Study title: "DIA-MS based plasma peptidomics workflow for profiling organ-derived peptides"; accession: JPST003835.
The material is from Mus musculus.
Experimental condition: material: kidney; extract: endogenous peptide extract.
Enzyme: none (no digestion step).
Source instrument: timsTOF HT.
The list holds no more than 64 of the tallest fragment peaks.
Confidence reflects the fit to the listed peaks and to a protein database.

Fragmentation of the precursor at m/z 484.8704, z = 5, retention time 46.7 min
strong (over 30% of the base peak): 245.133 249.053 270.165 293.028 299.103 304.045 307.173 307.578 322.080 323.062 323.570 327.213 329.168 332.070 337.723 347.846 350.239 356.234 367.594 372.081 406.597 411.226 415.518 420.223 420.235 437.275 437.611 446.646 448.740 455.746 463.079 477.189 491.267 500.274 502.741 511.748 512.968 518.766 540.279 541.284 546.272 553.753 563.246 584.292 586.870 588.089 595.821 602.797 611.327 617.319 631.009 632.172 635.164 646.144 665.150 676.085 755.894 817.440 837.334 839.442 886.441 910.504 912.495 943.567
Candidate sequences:
  TPAAQAAFQKVVAGVAAALAHKYH: very likely, 90%
Mods: none
Precursor mass error: +1.3 ppm
Matched intensity: 15%
Bonds covered: 7 of 23
Protein match: Beta-globin (Hbb-bs, A8DUK4)
Location: 124-147
Precursor neutral mass: 2419.316 Da
Order not fixed by the main ion series: T1-A6, F8-Q9, K10-V15, A18-A20, H21-H24
Fragment ions: {"y7^2+": 420.235, "y4": 584.292, "b9": 886.441, "b7": 611.327, "y8^2+": 455.746, "b6": 540.279, "y7": 839.442, "y9^2+": 491.267, "y8": 910.504}